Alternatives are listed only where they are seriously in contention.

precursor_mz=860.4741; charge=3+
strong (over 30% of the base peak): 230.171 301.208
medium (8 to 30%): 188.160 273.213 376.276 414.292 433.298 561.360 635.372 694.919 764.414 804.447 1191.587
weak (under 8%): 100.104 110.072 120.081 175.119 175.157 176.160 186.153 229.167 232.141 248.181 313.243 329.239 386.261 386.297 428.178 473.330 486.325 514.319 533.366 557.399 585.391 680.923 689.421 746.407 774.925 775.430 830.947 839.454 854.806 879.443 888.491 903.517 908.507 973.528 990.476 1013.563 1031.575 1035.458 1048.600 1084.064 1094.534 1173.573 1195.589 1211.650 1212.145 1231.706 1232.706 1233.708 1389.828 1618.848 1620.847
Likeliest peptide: (tmt)-ALFQDVQK(tmt)PSQDEW(ox)GK(tmt)
Estimated confidence: high
PTMs: a TMT 6/10/11-plex tag on the N-terminus, a TMT 6/10/11-plex tag on K8, oxidation on W14 and a TMT 6/10/11-plex tag on K16
Molecular formula: C108[13C]12H186N25[15N]3O34
Calculated monoisotopic mass: 2578.4000 Da
Fragment assignments: 376.276 (y1+); 433.298 (y2+); 635.372 (y3+); 764.414 (y4+); 879.443 (y5+); 1094.534 (y7+); 1191.587 (y8+); 774.925 (y9++); 888.491 (y11++); 301.208 (b1+); 414.292 (b2+); 561.360 (b3+); 689.421 (b4+); 804.447 (b5+); 903.517 (b6+); 1031.575 (b7+); 694.919 (b8++); 908.507 (b12++); 746.407 (y4-H2O+); 990.476 (y6-NH3+); 1173.573 (y8-H2O+); 1013.563 (b7-H2O+); 273.213 (a1+); 386.297 (a2+); 533.366 (a3+); 854.806 (precursor-NH3+++); 428.178 (internal PSQD); 486.325 (internal QK(tmt)); 585.391 (internal VQK(tmt)); 120.081 (imm F); 230.171 (intact tag); 775.430 (y9++ M+1)

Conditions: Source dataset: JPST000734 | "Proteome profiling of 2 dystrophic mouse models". Organism(s): Mus musculus. The sample: strain: C57BL/6 background; material: tibialis anterior muscle; health: mixed: healthy and Duchenne muscular dystrophy models; time: 16 weeks of age; multiplexed genotypes: wild type, mdx, mdx52 (3 mice each); fraction: IEF fraction 55. enzyme=trypsin. The fragmentation method was HCD, and the measurements were made on Q Exactive.